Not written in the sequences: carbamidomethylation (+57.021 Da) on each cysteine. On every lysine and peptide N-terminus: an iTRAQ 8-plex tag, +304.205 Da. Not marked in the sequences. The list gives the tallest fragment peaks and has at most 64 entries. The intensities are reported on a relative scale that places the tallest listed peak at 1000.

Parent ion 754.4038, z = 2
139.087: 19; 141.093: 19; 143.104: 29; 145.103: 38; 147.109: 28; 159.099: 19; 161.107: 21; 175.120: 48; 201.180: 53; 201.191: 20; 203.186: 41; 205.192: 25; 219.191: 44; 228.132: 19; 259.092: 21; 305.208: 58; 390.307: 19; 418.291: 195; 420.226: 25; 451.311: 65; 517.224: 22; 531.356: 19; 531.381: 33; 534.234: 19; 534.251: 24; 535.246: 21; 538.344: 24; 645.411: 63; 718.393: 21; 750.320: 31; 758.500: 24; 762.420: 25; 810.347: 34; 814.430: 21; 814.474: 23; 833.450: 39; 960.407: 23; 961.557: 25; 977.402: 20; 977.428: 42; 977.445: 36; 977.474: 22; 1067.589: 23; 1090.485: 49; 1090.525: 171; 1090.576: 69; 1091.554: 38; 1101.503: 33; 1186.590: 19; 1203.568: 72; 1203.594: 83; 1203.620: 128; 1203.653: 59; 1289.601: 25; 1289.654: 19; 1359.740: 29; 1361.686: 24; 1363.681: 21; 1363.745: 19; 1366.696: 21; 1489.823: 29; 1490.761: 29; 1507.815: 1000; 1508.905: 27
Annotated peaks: 175.120 y1, 390.307 a1, 418.291 b1, 517.224 y4-NH3, 531.381 b2, 534.251 y4, 645.411 b3, 750.320 y6, 758.500 b4, 960.407 y8-NH3, 977.445 y8, 1090.525 y9, 1507.815 parent
Possible peptides: {"IINISENMNR": "99%"}
Modified residues: only the fixed ones | Monoisotopic mass: 1506.8131 Da | Mass error: -13.3 ppm | Bonds covered: 6 of 9 | Organism: Arachis hypogaea | Precursor neutral mass: 1506.793 Da

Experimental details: The material is from Arachis hypogaea. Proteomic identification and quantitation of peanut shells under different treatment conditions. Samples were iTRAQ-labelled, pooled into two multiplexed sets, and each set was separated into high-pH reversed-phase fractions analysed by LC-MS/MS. Recorded for this sample: run type: fraction series; material: shell; extract: high-pH reversed-phase peptide fraction; itraq channels: mixed treatment conditions. The peptides come from proteins digested with trypsin. Data were collected on TripleTOF 5600.